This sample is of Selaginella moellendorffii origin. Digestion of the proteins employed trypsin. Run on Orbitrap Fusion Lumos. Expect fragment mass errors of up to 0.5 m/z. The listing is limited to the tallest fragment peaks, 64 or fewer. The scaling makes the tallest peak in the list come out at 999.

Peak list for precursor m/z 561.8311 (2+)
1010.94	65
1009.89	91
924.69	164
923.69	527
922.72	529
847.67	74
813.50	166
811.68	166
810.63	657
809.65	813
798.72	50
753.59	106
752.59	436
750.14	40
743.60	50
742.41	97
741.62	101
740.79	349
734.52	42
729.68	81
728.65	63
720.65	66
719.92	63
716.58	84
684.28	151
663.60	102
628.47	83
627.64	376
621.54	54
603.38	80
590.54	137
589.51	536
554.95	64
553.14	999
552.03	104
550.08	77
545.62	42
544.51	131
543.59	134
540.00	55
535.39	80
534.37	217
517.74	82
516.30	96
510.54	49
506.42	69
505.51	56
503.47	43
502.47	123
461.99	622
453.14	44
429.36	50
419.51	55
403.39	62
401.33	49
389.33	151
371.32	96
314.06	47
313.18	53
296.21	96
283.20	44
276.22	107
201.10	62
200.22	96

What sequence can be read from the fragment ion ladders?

Precursor at m/z 561.8311 and 2+, hence neutral mass 1121.648 Da.

y fragments, read from the C-terminus, starting with one water and one proton (19.018):
y2 276.22: +257.20 = a gap that could be A + W, or E + K/Q, or R + T
y3 389.33: +113.11 = L/I
y4 502.47: +113.14 = L/I
y5 589.51: +87.04 = S
y6 752.59: +163.08 = Y
y7 809.65: +57.06 = G
y8 922.72: +113.07 = L/I
Between the last y ion and the whole peptide (MH+): 199.93 = a gap that could be A + E, or C + P, or L/I + S, or T + V

b ladder as read from the N-terminus, with a proton (1.007) as the base:
b 371.32: +370.31 = a gap of unknown composition
b 534.37: +163.05 = Y
b 621.54: +87.17 = S
b 847.67: +226.13 = a gap that could be E + P, or L/I + L/I
How far from the last b ion to MH+ minus water? 256.97 = a gap that could be A + W, or E + K/Q, or R + T

Together the steps give <gap 199.93>LGYSLL<gap 257.20>, with each open stretch written as its mass. Mass does not tell L from I, so L stands for either.

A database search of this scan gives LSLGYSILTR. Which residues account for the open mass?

LS accounts for the 199.93 gap (calc. 200.116).
TR accounts for the 257.20 gap (calc. 257.149).
The peptide's calculated mass is 1121.644 Da.

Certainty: 0.99
Peak labels: 553.14 -> parent-H2O++; 809.65 -> y7; 461.99 -> y8++; 589.51 -> y5; 922.72 -> y8; 752.59 -> y6; 534.37 -> b5; 389.33 -> y3; 590.54 -> y5 isotope; 502.47 -> y4; 276.22 -> y2; 753.59 -> y6 isotope; 371.32 -> b4; 716.58 -> b7-H2O; 603.38 -> b6-H2O; 535.39 -> b5 isotope; 847.67 -> b8; 506.42 -> a5; 505.51 -> y9++; 621.54 -> b6; 503.47 -> y4 isotope